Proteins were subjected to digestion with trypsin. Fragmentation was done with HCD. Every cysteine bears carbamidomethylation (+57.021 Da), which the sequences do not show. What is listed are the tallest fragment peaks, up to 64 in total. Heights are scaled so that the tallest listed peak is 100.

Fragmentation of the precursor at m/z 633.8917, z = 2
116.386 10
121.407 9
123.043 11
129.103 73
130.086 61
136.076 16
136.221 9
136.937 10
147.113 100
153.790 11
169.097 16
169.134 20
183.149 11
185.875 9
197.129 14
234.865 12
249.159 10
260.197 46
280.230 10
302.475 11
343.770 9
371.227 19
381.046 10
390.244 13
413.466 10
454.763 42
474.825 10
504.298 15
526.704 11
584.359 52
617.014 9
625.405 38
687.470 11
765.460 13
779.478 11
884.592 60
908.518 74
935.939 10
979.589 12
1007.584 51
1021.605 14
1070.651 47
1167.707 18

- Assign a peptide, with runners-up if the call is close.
  VPADLRLIEIK
P(correct): 0.99
Also possible: n/a

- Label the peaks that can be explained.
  {"129.103": "y1-H2O", "130.086": "y1-NH3", "147.113": "y1", "169.097": "internal-PA", "169.134": "a2", "197.129": "b2", "260.197": "y2", "371.227": "y3-H2O", "504.298": "b9²⁺", "584.359": "y10²⁺", "765.460": "b7", "884.592": "y7", "979.589": "a9", "1007.584": "b9", "1070.651": "y9", "1167.707": "y10"}